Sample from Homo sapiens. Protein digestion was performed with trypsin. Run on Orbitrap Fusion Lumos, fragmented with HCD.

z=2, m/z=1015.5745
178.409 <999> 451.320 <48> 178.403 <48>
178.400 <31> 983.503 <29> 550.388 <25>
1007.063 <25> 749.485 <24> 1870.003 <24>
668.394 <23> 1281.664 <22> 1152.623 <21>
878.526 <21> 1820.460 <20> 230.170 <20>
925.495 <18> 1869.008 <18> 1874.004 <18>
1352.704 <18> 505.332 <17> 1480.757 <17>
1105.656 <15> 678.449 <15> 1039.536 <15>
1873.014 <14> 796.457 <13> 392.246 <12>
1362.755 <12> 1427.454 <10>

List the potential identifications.
  (+304.21)-SLYQENLEAQVK(+304.21) [0.99]

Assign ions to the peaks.
mz,ion
451.320,y(1)
550.388,y(2)
678.449,y(3)
749.485,y(4)
878.526,y(5)
1105.656,y(7)
1362.755,y(9)
392.246,b(1)
505.332,b(2)
668.394,b(3)
796.457,b(4)
925.495,b(5)
1039.536,b(6)
1152.623,b(7)
1281.664,b(8)
1352.704,b(9)
1480.757,b(10)
1007.063,precursor-NH3++

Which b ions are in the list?
b1, b2, b3, b4, b5, b6, b7, b8, b9 and b10.

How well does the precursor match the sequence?
The calculated m/z is 1015.5743, so the error is +0.2 ppm.

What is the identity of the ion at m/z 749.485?
m/z 749.485 is identified as y(4), representing the last 4 residues (AQVK), charge 1+.

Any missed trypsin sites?
Zero.